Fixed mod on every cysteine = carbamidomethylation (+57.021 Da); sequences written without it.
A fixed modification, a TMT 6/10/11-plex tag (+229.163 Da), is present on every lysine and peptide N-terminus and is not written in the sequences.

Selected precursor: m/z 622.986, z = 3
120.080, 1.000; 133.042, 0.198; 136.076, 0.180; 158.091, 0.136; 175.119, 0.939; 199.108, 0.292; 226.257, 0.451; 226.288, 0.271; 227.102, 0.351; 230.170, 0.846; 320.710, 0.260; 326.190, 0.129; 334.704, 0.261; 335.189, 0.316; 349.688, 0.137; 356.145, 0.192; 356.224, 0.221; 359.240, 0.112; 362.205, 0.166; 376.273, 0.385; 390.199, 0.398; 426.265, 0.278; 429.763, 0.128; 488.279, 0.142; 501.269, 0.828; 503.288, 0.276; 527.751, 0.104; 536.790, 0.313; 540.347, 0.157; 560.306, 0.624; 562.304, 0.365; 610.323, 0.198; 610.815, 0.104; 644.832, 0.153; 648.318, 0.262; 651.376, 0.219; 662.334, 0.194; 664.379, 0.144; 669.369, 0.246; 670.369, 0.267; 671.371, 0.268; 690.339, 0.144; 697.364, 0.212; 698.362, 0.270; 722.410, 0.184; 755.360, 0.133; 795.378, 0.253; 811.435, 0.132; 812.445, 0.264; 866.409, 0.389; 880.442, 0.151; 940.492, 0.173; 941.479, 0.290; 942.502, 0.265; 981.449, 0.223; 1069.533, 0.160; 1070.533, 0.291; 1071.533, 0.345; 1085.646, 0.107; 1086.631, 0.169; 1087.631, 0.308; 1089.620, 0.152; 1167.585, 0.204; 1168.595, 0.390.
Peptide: RGPQAFDAFCEALR (very strong, 99%)
Mods: only the fixed ones
Molecular formula: C79[13C]4H128N23[15N]O23S
Monoisotopic mass: 1865.9409 Da
Cleavages seen: 9 of 13
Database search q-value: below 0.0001
Organism: Homo sapiens
Fragment annotation:
120.080  imm F
133.042  imm C(cam)
158.091  y1-17
175.119  y1
230.170  intact tag
326.190  b4-17(2+)
334.704  b4(2+)
359.240  y3
426.265  b2-17
488.279  y4
501.269  b7(2+)
536.790  b8(2+)
540.347  b3
610.323  b9(2+)
648.318  y5
651.376  b4-17
690.339  b10(2+)
722.410  b5-17
795.378  y6
866.409  y7
981.449  y8

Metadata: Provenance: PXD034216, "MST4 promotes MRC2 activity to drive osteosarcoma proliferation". Species sampled: Homo sapiens. Recorded for this sample: strain: SaOS-2; material: osteosarcoma cells; tmt mix: MST4 overexpression and empty vector control, three replicates each. The protease used was trypsin. MS2 spectra: HCD, acquired on Orbitrap Fusion.